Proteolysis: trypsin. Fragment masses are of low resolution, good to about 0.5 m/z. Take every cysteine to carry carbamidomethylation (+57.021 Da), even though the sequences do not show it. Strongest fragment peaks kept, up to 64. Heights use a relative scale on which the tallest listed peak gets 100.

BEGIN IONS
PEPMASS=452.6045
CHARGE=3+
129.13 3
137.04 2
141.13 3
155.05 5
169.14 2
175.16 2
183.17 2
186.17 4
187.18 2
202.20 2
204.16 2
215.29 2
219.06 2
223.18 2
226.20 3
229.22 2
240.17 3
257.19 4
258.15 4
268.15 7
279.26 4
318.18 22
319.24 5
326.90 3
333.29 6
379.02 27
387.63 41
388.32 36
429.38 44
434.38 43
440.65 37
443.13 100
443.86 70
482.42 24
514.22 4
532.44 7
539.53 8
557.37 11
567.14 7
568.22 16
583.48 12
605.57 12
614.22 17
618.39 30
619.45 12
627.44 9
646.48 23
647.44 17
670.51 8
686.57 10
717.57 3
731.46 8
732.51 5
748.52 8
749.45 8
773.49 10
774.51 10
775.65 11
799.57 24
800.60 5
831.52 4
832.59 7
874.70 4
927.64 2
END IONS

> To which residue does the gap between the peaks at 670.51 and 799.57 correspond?
The spacing comes out at 129.06. That corresponds to glutamate (E), residue mass 129.04.

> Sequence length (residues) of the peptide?
It contains 13 residues.

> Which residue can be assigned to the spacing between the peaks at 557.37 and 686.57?
Spacing 129.20 -> glutamate (E), residue mass 129.04.

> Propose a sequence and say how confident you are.
  RLLVTSEKPGAGK	0.99

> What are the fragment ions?
186.17 y2-H2O; 204.16 y2; 215.29 y5^2; 257.19 y3-H2O; 279.26 y6^2; 387.63 y8^2; 429.38 y5; 482.42 b4; 532.44 b10-H2O^2; 557.37 y6; 583.48 b5; 605.57 b12^2; 670.51 b6; 686.57 y7; 773.49 y8; 799.57 b7; 800.60 b7+i; 927.64 b8